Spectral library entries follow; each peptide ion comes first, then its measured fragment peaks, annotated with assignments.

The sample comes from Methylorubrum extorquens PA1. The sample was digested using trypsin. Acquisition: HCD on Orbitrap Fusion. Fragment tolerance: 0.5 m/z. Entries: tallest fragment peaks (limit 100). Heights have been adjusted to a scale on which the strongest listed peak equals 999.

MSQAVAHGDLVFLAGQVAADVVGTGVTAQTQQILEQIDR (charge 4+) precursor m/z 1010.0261
120.2 (330) <immonium F>
175.1 (354) <y1>
186.1 (269)
195.1 (222)
230.0 (197)
257.1 (423)
258.3 (224)
261.1 (202)
285.1 (181)
290.0 (723) <y2>
315.2 (202)
328.1 (191)
357.2 (295)
370.3 (373)
380.2 (197)
395.2 (169)
403.2 (509) <y3>
414.3 (202)
469.3 (291)
470.2 (158)
499.2 (185) <b5-H2O>
509.4 (180)
524.1 (185)
531.4 (680) <y4>
542.3 (180)
555.4 (279) <b11²⁺>
562.3 (161)
569.1 (273)
576.3 (184)
582.6 (353)
596.5 (222)
600.4 (182)
605.3 (159)
606.4 (303)
614.3 (232)
615.4 (584)
626.7 (162)
627.8 (260)
629.2 (490) <b12²⁺>
634.9 (339)
639.5 (160)
642.1 (390)
643.4 (294) <y5-NH3>
655.9 (419)
660.4 (306) <y5>
661.3 (477)
664.4 (265)
671.6 (479)
677.5 (246)
685.5 (543) <b13²⁺>
714.1 (287)
721.7 (284)
748.6 (161)
749.7 (183) <b15²⁺>
762.5 (160)
766.1 (194)
770.6 (202)
773.6 (799) <y6>
774.6 (421) <y6 iso1>
778.7 (201)
798.3 (205)
801.0 (238)
824.4 (256)
863.3 (999) <b17²⁺>
864.1 (282)
870.5 (201)
873.3 (165)
886.7 (290) <y7>
913.3 (221)
925.5 (246)
929.8 (420) <y17²⁺>
960.0 (182)
963.3 (219)
971.5 (190)
973.1 (271)
974.2 (248)
980.4 (358)
982.6 (491)
984.1 (273)
989.9 (296)
991.5 (461) <b20²⁺>
992.1 (285)
1001.2 (290)
1005.5 (521)
1006.1 (404)
1007.0 (235)
1014.6 (202) <y8>
1017.1 (194)
1071.6 (203)
1109.7 (561) <b11>
1110.6 (386) <b11 iso1>
1139.7 (328)
1198.1 (188)
1243.8 (577) <y10>
1256.8 (276) <b12>
1257.8 (344)
1258.6 (247)
1328.7 (168)
1370.8 (320)
1371.8 (228)
Assignment confidence: 0.99